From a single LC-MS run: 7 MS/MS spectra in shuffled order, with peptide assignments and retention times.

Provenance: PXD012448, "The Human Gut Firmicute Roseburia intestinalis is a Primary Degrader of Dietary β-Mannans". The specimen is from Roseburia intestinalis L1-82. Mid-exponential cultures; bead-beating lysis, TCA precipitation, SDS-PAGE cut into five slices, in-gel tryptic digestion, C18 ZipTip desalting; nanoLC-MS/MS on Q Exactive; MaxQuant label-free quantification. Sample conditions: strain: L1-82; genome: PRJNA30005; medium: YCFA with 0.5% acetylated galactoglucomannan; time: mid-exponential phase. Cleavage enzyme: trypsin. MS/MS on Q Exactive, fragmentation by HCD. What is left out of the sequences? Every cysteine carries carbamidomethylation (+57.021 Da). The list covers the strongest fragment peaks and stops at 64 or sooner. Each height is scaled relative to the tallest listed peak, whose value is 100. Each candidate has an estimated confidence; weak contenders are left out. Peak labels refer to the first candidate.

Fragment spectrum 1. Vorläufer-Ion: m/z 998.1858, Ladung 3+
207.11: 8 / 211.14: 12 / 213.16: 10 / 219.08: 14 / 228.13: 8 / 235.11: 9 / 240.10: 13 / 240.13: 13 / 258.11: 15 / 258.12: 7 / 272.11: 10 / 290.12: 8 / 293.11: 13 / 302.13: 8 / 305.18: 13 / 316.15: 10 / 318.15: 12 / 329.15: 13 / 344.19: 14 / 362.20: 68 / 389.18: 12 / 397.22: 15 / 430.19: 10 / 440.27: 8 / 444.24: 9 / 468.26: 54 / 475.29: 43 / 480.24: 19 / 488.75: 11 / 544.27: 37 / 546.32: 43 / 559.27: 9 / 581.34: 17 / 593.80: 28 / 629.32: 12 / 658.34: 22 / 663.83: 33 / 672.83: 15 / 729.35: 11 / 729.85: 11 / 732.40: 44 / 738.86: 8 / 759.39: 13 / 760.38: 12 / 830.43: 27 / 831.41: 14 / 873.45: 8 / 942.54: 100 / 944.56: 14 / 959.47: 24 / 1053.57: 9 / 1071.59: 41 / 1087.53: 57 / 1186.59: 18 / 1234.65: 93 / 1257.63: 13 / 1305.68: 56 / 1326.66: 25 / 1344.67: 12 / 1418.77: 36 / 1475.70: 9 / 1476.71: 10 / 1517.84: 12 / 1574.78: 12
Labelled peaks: 207.11 is AY-CO internal | 211.14 is PI internal | 213.16 is VI internal | 219.08 is SM internal | 228.13 is QV internal | 235.11 is AY internal | 240.10 is EQ-H2O internal | 258.11 is EQ internal | 258.12 is WA internal | 272.11 is ASM-H2O internal | 290.12 is ASM internal | 293.11 is YE internal | 302.13 is TAE internal | 305.18 is y3 | 316.15 is b3 | 318.15 is SMV internal | 329.15 is AEQ internal | 344.19 is y4-H2O | 362.20 is y4 | 389.18 is VASM internal | 397.22 is PIW internal | 430.19 is TAEQ internal | 444.24 is b4 | 468.26 is PIWA internal | 475.29 is y5 | 480.24 is b9(2+) | 544.27 is b10(2+) | 546.32 is y6 | 559.27 is b5 | 581.34 is PIWAI internal | 593.80 is b11(2+) | 629.32 is b12(2+) | 658.34 is b6 | 663.83 is b13-H2O(2+) | 672.83 is b13(2+) | 729.35 is b14-H2O(2+) | 729.85 is b14-H2O(2+) M+1 | 732.40 is y7 | 759.39 is b7 | 830.43 is b8 | 942.54 is y9 | 959.47 is b9 | 1053.57 is y10-H2O | 1071.59 is y10 | 1087.53 is b10 | 1186.59 is b11 | 1234.65 is y11 | 1257.63 is b12 | 1305.68 is y12 | 1326.66 is b13-H2O | 1344.67 is b13 | 1418.77 is y13 | 1475.70 is b14 | 1476.71 is b14 M+1 | 1517.84 is y14 | 1574.78 is b15
Candidates, best first:
  SDLKDVTAEQVASMVIAYEPIWAIGTGK (0.99)
Eluted at 68.7 min

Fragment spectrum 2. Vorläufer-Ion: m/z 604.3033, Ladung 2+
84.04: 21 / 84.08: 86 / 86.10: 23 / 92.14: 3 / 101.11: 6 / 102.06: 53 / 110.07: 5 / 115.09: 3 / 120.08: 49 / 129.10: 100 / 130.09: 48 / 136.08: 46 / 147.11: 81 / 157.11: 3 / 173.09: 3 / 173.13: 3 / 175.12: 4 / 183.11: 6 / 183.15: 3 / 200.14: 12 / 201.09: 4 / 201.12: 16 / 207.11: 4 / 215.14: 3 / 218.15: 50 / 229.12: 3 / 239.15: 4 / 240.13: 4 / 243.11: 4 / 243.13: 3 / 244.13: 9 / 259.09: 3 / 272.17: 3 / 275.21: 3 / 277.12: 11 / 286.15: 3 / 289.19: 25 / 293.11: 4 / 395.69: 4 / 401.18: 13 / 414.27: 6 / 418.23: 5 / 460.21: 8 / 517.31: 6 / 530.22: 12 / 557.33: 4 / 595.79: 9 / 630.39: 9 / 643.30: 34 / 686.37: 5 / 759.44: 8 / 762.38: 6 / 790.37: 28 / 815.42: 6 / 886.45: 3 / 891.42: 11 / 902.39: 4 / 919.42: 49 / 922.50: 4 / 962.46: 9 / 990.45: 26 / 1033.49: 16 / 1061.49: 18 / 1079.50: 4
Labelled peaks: 84.04 is imm. E-H2O | 84.08 is imm. K-NH3 | 86.10 is imm. L/I | 101.11 is imm. K | 102.06 is imm. E | 120.08 is imm. F | 129.10 is y1-H2O | 130.09 is y1-NH3 | 147.11 is y1 | 173.09 is EA-CO internal | 200.14 is y2-H2O | 201.09 is EA internal | 201.12 is y2-NH3 | 215.14 is EL-CO internal | 218.15 is y2 | 243.13 is EL internal | 277.12 is FE internal | 286.15 is b2 | 289.19 is y3 | 395.69 is b6(2+) | 401.18 is b3 | 418.23 is y4 | 460.21 is b7(2+) | 530.22 is b4 | 595.79 is p-NH3(2+) | 643.30 is b5 | 762.38 is a6 | 790.37 is b6 | 891.42 is a7 | 902.39 is b7-NH3 | 919.42 is b7 | 962.46 is a8 | 990.45 is b8 | 1033.49 is a9 | 1061.49 is b9
Candidates, best first:
  REDELFEAAK (0.99)
Eluted at 17.6 min

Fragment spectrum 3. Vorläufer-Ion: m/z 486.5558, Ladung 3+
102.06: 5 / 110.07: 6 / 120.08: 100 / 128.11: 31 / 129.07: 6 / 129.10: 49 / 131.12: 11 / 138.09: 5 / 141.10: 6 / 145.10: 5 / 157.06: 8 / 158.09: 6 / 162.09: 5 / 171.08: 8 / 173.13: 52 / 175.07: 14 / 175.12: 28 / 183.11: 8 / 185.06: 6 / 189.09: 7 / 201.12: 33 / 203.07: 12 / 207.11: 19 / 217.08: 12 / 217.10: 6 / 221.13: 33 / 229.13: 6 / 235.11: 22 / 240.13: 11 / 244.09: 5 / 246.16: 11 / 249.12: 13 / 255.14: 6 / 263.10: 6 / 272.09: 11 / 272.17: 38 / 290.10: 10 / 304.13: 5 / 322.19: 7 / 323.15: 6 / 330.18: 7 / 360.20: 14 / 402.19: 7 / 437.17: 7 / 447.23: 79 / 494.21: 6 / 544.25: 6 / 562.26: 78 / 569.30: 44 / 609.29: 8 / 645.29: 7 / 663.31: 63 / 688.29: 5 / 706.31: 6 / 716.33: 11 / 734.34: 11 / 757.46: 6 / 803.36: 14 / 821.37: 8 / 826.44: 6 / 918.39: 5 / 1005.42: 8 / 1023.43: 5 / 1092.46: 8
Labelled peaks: 120.08 is imm. F | 157.06 is SS-H2O internal | 158.09 is y1-NH3 | 173.13 is a2 | 175.07 is SS internal | 175.12 is y1 | 183.11 is b2-H2O | 185.06 is SD-H2O internal | 189.09 is TD-CO internal | 201.12 is b2 | 203.07 is SD internal | 207.11 is FS-CO internal | 217.08 is TD internal | 217.10 is FS-H2O internal | 221.13 is TF-CO internal | 229.13 is y2-NH3 | 235.11 is FS internal | 246.16 is y2 | 249.12 is TF internal | 272.09 is SSD-H2O internal | 290.10 is SSD internal | 323.15 is y6-H2O(2+) | 330.18 is b3-H2O | 360.20 is y3 | 402.19 is y8-H2O(2+) | 437.17 is FSSD internal | 447.23 is y4 | 544.25 is y5-H2O | 562.26 is y5 | 645.29 is y6-H2O | 663.31 is y6 | 706.31 is b7-H2O | 716.33 is y7-H2O | 734.34 is y7 | 803.36 is y8-H2O | 821.37 is y8 | 918.39 is y9-H2O | 1005.42 is y10-H2O | 1023.43 is y10 | 1092.46 is y11-H2O
Candidates, best first:
  VTFSSDSATDSNAR (0.99)
Eluted at 15.0 min

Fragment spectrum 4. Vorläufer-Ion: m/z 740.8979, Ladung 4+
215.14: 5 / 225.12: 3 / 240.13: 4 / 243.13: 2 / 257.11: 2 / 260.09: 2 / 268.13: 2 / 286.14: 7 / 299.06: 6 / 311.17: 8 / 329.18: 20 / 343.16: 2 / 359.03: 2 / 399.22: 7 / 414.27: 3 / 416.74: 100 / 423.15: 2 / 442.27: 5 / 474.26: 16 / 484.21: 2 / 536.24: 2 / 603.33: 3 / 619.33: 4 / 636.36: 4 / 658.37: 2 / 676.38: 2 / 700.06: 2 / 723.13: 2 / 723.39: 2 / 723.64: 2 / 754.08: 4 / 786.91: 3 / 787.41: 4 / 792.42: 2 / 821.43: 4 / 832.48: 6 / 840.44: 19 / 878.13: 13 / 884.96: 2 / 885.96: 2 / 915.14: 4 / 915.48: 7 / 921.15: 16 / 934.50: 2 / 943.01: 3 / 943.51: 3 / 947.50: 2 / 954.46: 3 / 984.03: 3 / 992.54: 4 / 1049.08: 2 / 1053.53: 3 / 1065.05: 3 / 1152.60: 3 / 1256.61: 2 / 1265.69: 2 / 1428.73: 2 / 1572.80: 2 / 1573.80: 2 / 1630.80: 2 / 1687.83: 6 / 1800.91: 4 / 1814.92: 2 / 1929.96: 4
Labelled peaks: 215.14 is IT internal | 225.12 is EL-H2O internal | 243.13 is EL internal | 260.09 is GSD internal | 311.17 is b3-H2O | 329.18 is b3 | 414.27 is a4 | 416.74 is y7(2+) | 423.15 is GSDY internal | 442.27 is b4 | 474.26 is y8(2+) | 619.33 is y5-NH3 | 636.36 is y5 | 658.37 is PVAAYR internal | 723.13 is y26(4+) | 723.39 is y26(4+) M+1 | 723.64 is y26(4+) M+2 | 754.08 is y20(3+) | 786.91 is y14(2+) | 787.41 is y14(2+) M+1 | 792.42 is y21(3+) | 821.43 is y22(3+) | 832.48 is y7 | 840.44 is y23(3+) | 878.13 is y24(3+) | 884.96 is y16-NH3(2+) | 921.15 is y25(3+) | 934.50 is y17-NH3(2+) | 943.01 is y17(2+) | 943.51 is y17(2+) M+1 | 947.50 is y8 | 984.03 is y18-NH3(2+) | 992.54 is y18(2+) | 1049.08 is y19(2+) | 1065.05 is b20(2+) | 1572.80 is y14 | 1573.80 is y14 M+1
Candidates, best first:
  AKELGSDYIVVGRPITQADDPVAAYRR (0.99)
Eluted at 28.5 min

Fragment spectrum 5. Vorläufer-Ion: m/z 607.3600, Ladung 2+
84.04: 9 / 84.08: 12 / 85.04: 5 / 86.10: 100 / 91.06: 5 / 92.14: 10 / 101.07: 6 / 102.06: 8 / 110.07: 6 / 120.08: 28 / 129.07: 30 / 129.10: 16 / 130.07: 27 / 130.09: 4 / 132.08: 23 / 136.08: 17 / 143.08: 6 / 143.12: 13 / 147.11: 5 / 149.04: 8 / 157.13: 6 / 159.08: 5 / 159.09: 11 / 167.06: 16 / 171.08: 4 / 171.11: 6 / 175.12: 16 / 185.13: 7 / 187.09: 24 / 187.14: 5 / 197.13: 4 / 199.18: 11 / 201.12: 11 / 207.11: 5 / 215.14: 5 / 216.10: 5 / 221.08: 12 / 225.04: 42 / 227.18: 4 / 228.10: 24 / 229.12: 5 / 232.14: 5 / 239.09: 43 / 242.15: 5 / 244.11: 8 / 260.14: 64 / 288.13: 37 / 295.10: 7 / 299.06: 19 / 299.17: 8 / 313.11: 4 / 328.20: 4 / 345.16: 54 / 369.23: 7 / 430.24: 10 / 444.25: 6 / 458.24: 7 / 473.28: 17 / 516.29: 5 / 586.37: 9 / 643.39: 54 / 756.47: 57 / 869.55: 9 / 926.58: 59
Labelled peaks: 86.10 is imm. L/I | 101.07 is GA-CO internal | 129.07 is GA internal | 143.12 is GI-CO internal | 157.13 is AI-CO internal | 159.09 is imm. W | 171.11 is GI internal | 175.12 is y1 | 185.13 is AI internal | 199.18 is II-CO internal | 227.18 is II internal | 232.14 is y2 | 242.15 is LGA internal | 244.11 is WG internal | 260.14 is a2 | 288.13 is b2 | 299.17 is GLGA internal | 328.20 is y3-NH3 | 345.16 is b3 | 430.24 is a4 | 458.24 is b4 | 473.28 is y5 | 586.37 is y6 | 643.39 is y7 | 756.47 is y8 | 869.55 is y9 | 926.58 is y10
Candidates, best first:
  TWGIIGLGAIGR (0.99)
Eluted at 49.2 min

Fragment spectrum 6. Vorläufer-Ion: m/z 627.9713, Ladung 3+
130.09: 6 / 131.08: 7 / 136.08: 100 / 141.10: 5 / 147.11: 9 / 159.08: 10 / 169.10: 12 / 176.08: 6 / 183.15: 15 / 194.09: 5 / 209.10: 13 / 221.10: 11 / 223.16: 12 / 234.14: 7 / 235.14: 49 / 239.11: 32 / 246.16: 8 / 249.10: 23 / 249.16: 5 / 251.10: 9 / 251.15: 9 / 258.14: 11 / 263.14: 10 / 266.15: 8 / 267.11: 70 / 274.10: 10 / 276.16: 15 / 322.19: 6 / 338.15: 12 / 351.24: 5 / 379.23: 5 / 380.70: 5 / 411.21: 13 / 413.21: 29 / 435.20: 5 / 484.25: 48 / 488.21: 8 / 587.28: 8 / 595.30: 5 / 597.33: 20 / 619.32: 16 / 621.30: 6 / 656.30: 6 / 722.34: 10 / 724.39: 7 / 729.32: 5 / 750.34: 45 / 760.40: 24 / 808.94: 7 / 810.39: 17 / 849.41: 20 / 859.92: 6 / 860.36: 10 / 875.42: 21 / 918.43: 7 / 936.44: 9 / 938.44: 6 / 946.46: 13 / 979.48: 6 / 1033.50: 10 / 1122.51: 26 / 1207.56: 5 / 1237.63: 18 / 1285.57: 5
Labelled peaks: 130.09 is y1-NH3 | 131.08 is SA-CO internal | 136.08 is imm. Y | 147.11 is y1 | 159.08 is SA internal | 209.10 is AH internal | 235.14 is a2 | 239.11 is HE-CO internal | 249.10 is HE-H2O internal | 258.14 is y2-H2O | 263.14 is b2 | 267.11 is HE internal | 274.10 is SAD internal | 276.16 is y2 | 322.19 is IAH internal | 338.15 is AHE internal | 380.70 is y6(2+) | 413.21 is y3 | 484.25 is y4 | 488.21 is SRDE internal | 597.33 is y5 | 621.30 is b5 | 722.34 is a6 | 750.34 is b6 | 760.40 is y6 | 810.39 is y14(2+) | 849.41 is b7 | 859.92 is y15(2+) | 875.42 is y7 | 918.43 is b8-H2O | 936.44 is b8 | 946.46 is y8 | 1033.50 is y9 | 1122.51 is b10 | 1285.57 is b11
Candidates, best first:
  YVSRDEVSADYIAHEK (0.99)
Eluted at 16.2 min

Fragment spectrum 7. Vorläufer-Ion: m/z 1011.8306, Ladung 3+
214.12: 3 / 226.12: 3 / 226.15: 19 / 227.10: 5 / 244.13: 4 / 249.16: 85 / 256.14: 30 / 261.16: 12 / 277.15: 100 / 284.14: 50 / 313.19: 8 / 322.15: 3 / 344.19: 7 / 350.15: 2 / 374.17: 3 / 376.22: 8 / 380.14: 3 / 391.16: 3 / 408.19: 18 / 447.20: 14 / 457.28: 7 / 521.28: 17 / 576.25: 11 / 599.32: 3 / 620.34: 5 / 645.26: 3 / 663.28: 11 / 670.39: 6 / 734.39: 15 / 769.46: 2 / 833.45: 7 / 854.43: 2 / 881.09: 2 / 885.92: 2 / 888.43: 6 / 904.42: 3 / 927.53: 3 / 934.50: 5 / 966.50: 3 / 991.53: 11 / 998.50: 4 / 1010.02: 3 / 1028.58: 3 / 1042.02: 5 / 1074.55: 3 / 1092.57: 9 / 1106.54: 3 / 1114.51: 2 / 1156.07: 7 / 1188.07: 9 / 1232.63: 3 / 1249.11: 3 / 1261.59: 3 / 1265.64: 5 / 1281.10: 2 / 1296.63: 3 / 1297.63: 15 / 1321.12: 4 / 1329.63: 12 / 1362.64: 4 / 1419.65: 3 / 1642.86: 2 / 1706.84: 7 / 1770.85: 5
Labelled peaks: 214.12 is VN internal | 226.15 is PK internal | 227.10 is PE internal | 244.13 is y2-NH3 | 249.16 is a2 | 256.14 is PW-CO internal | 261.16 is y2 | 277.15 is b2 | 284.14 is PW internal | 313.19 is SPK internal | 322.15 is WY-CO internal | 344.19 is y3-CH4SO | 350.15 is WY internal | 374.17 is PEF internal | 376.22 is b3 | 380.14 is YES internal | 391.16 is y3-NH3 | 408.19 is y3 | 447.20 is PWY internal | 457.28 is y4-CH4SO | 521.28 is y4 | 576.25 is PWYE internal | 599.32 is PKPEF internal | 620.34 is y5 | 663.28 is PWYES internal | 670.39 is y6-CH4SO | 734.39 is y6 | 769.46 is y7-CH4SO | 833.45 is y7 | 885.92 is y16(2+) | 927.53 is y9-CH4SO | 934.50 is y8 | 966.50 is y18-CH4SO(2+) | 991.53 is y9 | 998.50 is y18(2+) | 1010.02 is y19-CH4SO(2+) | 1028.58 is y10-CH4SO | 1042.02 is y19(2+) | 1092.57 is y10 | 1106.54 is y20(2+) | 1156.07 is y21-CH4SO(2+) | 1188.07 is y21(2+) | 1232.63 is y12-CH4SO | 1249.11 is y22-CH4SO(2+) | 1281.10 is y22(2+) | 1296.63 is y12 | 1297.63 is y23-CH4SO(2+) | 1321.12 is y23-NH3(2+) | 1329.63 is y23(2+) | 1706.84 is y16-CH4SO | 1770.85 is y16
Candidates, best first:
  LYVPWYESPKPEFTGM[+15.9949]TGTVNVLM[+15.9949]NK (0.99)
Eluted at 44.5 min